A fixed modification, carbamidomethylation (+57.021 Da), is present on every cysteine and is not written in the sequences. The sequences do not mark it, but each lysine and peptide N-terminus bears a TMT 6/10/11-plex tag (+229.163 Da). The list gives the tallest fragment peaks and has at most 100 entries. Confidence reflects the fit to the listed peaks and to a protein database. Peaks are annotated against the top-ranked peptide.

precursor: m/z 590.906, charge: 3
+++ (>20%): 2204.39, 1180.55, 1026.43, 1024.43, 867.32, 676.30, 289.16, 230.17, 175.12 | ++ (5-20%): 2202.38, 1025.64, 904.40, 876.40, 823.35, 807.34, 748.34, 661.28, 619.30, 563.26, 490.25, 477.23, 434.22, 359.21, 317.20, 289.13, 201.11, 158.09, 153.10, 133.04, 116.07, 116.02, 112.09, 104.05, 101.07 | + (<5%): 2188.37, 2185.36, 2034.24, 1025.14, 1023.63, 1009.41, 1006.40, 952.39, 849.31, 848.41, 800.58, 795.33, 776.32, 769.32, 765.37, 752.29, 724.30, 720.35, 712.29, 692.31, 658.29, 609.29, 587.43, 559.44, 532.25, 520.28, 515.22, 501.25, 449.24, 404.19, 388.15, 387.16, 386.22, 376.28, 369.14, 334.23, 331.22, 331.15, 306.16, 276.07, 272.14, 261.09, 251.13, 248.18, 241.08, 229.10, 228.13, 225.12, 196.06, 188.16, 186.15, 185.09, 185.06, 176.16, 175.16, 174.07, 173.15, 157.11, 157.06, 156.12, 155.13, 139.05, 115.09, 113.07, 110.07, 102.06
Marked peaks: 175.12: y1+ | 289.16: y3+ | 404.19: y4+ | 532.25: y5+ | 676.30: y7+ | 807.34: y8+ | 904.40: y9+ | 317.20: b1+ | 477.23: b2+ | 752.29: b4+ | 867.32: b5+ | 157.11: y1-H2O+ | 158.09: y1-NH3+ | 272.14: y3-NH3+ | 387.16: y4-NH3+ | 515.22: y5-NH3+ | 658.29: y7-H2O+ | 849.31: b5-H2O+ | 449.24: a2+ | 724.30: a4+ | 388.15: int. GSQD | 101.07: immonium Q | 104.05: immonium M | 112.09: immonium R-NH3 | 133.04: immonium C(cam) | 230.17: cleaved tag
Putative peptide: SCDCDPMGSQDGGR
Est. probability: 99%
Could also be: none found
Formula: C63[13C]4H108N21[15N]O28S3
Theoretical neutral mass: 1769.6970 Da
Bonds covered: 10 of 13
Species: Homo sapiens

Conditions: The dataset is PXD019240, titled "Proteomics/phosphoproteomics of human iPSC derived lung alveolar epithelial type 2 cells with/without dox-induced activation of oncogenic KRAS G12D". The sample was prepared from Homo sapiens. The protease here was trypsin. Instrument for these spectra: Q Exactive HF-X. Note that fragments of known charge are reported as if singly charged.